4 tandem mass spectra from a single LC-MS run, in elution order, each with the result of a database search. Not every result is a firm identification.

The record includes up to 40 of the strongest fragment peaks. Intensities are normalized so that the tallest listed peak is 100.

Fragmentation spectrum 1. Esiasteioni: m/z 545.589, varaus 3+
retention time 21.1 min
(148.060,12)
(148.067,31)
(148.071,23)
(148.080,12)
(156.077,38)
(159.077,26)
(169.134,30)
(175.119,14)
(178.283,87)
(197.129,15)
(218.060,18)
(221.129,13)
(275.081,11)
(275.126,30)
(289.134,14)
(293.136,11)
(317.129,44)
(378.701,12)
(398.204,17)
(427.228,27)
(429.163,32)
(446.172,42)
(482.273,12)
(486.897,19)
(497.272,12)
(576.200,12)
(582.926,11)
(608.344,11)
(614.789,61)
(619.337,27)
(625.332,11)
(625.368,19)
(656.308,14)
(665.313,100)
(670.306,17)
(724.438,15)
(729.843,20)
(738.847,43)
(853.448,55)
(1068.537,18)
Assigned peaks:
mz,ion
665.313,y11^2
614.789,y10^2
853.448,y7
317.129,int(GVC[Carbamidomethyl])
738.847,y12^2
619.337,y5
427.228,y7^2
159.077,b2
729.843,y12-H2O^2
1068.537,y9
289.134,int(C[Carbamidomethyl]K)
175.119,y1
656.308,y11-H2O^2
378.701,y6^2
275.081,int(C[Carbamidomethyl]N)
Likeliest peptide: SAFTC[Carbamidomethyl]NTPHGVC[Carbamidomethyl]KR (prob. 0.99)
Backbone bonds with an ion: 8 of 13; Residues the ladder does not order: S1-A2, N6-T7, G10-K13

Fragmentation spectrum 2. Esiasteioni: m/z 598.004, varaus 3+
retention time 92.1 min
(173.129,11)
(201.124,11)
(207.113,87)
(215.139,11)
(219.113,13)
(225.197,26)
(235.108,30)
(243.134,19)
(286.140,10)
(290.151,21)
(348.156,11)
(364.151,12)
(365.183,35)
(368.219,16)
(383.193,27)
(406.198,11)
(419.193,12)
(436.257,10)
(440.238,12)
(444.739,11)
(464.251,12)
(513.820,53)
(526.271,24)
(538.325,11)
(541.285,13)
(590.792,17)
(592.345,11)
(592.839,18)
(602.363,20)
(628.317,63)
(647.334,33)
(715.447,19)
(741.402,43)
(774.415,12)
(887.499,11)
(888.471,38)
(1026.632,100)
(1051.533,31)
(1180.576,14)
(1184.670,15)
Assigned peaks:
mz,ion
1026.632,y9
207.113,a2
513.820,y9^2
235.108,b2
290.151,int(AFA)
602.363,y5
715.447,y6
419.193,int(EAFA)
364.151,b3
348.156,int(FEA)
Likeliest peptide: SFEAFAIPTIIGEIKR (prob. 0.90)
Backbone bonds with an ion: 5 of 15; Residues the ladder does not order: S1-F2, A4-I7, P8-I10, G12-R16

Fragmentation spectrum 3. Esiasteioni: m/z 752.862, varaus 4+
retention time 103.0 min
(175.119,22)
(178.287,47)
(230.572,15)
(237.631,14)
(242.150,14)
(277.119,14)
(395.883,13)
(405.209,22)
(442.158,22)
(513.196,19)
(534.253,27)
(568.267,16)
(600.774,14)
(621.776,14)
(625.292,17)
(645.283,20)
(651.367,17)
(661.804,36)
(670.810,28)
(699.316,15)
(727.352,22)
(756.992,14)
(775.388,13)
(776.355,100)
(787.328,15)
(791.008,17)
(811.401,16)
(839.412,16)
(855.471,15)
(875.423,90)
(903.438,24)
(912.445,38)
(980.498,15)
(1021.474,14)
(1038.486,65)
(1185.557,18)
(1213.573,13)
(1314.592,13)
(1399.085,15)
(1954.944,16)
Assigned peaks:
mz,ion
776.355,y6
875.423,y7
1038.486,y8
912.445,b18^2
661.804,b14-H2O^2
670.810,b14^2
534.253,y4
903.438,b18-H2O^2
727.352,b15^2
175.119,y1
405.209,y3
442.158,b5-NH3
645.283,y5-NH3
513.196,b6-NH3
1185.557,y9
625.292,b7-H2O
839.412,b17-NH3^2
242.150,int(LQ)
277.119,int(EF)
1314.592,y10
775.388,b16-NH3^2
Likeliest peptide: QGTDGALAMAMGHVILQEFYVNQETER (prob. 0.90)
Backbone bonds with an ion: 10 of 26; Residues the ladder does not order: Q1-V14, L16-Q17, N22-Q23, T25-E26

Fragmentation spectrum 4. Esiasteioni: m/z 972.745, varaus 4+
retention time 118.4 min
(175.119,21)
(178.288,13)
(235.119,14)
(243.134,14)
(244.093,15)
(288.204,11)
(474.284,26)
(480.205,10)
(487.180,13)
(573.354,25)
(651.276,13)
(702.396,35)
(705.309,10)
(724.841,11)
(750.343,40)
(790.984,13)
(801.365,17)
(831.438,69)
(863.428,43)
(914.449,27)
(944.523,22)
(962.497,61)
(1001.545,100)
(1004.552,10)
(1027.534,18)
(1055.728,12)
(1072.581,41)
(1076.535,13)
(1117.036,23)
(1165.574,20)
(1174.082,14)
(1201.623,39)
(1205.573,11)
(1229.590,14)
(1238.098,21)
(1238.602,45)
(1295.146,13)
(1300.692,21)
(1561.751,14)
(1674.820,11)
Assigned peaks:
mz,ion
1001.545,y8
831.438,y6
962.497,b9
1238.602,b22^2 13C
863.428,b8
1072.581,y9
750.343,b7
1201.623,y10
702.396,y5
474.284,y3
573.354,y4
1117.036,b20^2
944.523,y7
175.119,y1
1238.098,b22^2
1300.692,y11
244.093,int(NE)
1229.590,b22-NH3^2
235.119,b2
1561.751,b14
243.134,int(EL)
1076.535,b10
487.180,int(NENE)
651.276,b6
1205.573,b11
288.204,y2
724.841,b13^2
Likeliest peptide: HPETGEVLVNENELIDEDKAIEIVEAGIEEVWIR (prob. 0.50); HPETGEVLVNENELIDEDKALEIVEAGIEEVWIR (prob. 0.50)

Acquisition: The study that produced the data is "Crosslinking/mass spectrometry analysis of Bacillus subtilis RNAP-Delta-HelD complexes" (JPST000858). Crosslinking mass spectrometry was used to probe how binding of the delta subunit and HelD reshapes Bacillus subtilis RNA polymerase. RNAP purified from a helD/rpoE deletion strain was assembled alone, with delta, with HelD, or with both. Each complex was crosslinked with sulfo-SDA and analysed unfractionated and as size-exclusion fractions enriched for crosslinked peptides. Sulfo-SDA photo-crosslinking, SDS-PAGE band excision, in-gel digestion, StageTip desalting; 10% injected directly, 90% SEC-fractionated (Superdex Peptide); C18 nanoLC, Orbitrap Fusion Lumos DDA, HCD, charge 3-7+. Experimental condition: organism: Bacillus subtilis; material: purified RNA polymerase complex; genotype: RNAP from helD and rpoE (delta) deletion strain; treatment: delta added; extract: unfractionated digest (10%). The proteins were cleaved with trypsin. Analysis was carried out on Orbitrap Fusion Lumos.